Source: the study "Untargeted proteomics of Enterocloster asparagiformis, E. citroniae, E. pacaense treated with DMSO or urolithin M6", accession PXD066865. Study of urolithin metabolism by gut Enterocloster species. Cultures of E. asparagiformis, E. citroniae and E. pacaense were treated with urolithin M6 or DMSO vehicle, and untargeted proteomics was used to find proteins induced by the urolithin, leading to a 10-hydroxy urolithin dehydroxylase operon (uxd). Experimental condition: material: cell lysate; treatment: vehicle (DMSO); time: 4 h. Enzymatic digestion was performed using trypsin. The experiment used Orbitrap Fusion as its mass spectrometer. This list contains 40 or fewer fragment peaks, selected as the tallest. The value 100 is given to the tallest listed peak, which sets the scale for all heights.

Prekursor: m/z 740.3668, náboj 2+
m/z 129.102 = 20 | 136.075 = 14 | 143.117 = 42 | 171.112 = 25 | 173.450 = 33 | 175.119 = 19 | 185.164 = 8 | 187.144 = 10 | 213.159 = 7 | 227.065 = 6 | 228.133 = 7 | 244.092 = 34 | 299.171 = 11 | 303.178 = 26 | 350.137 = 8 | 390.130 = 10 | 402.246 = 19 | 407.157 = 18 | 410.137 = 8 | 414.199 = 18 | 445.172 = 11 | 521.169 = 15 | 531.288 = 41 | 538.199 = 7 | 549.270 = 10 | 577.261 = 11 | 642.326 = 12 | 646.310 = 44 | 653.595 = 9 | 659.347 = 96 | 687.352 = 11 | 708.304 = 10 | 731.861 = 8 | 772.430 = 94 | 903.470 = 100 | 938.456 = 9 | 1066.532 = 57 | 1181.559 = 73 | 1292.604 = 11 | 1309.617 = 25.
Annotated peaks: y1 175.119, y2 303.178, y3 402.246, y4 531.288, y5 659.347, y6 772.430, y7 903.470, y8 1066.532, y9 1181.559, y10 1309.617, b2 171.112, b3 299.171, b4 414.199, b5 577.261, b6 708.304, y5-17 642.326, y10-17 1292.604, y10-18(2+) 646.310, a2 143.117, a5 549.270, int VQ 228.133, int QD 244.092, int QDY 407.157, int DYM 410.137, int QDYM 538.199, immonium Y 136.075
Potential peptides:
#1 AVQDYMLQEVQR (0.50)
#2 AVQDYMIQEVQR (0.50)
Mass alone cannot separate the I and L versions.
Neutral mass: 1478.719 Da